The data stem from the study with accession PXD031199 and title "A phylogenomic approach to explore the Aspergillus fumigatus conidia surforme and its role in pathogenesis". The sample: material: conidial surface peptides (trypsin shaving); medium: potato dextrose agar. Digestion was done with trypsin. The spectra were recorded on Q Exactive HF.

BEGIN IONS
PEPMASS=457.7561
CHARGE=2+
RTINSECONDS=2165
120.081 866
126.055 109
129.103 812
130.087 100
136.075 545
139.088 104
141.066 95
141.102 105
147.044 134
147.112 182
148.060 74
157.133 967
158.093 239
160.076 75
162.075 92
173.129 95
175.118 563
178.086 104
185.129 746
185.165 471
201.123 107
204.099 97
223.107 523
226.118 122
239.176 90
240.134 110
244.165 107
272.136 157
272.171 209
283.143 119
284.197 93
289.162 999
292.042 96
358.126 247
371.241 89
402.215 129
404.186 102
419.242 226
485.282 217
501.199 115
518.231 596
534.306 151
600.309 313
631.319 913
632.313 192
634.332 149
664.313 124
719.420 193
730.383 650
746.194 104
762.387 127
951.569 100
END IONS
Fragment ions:
175.12  y1 +R
289.16  y3 +GG
404.19  y4 +D
518.23  y5 +N
631.32  y6 +I
730.38  y7 +V
185.13  b2 +AL
284.20  b3 +V
158.09  y1-NH3
272.14  y3-NH3
501.20  y5-NH3
157.13  a2
Matches:
1. ALVINDGGR, 99%
Modifications: none; Chemical formula: C38H67N13O13; Error: -0.5 ppm; Share of listed intensity explained: 44%; Cleavages seen: 6 of 8; Observed mass: 913.498 Da